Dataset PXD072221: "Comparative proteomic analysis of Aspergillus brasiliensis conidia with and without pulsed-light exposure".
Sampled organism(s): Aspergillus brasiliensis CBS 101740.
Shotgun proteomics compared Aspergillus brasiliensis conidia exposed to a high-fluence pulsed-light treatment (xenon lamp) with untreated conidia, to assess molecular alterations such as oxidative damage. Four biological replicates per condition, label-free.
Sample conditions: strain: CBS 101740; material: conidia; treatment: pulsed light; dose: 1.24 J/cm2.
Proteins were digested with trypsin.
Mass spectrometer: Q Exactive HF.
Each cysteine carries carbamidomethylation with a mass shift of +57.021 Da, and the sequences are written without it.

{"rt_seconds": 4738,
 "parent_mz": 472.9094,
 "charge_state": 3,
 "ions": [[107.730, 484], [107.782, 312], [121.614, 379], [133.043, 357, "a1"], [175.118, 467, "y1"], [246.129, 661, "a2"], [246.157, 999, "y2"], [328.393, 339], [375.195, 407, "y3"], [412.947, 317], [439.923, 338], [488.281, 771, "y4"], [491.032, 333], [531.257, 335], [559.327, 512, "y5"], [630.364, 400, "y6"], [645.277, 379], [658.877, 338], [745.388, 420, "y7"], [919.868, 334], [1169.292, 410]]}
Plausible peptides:
1. CIDGLIDAALEAR (99%)
Modifications: only the fixed ones | Matched intensity: 54% | Protein's organism: Aspergillus brasiliensis | Measured neutral mass: 1415.706 Da | Order not shown by the fragments: C1-I6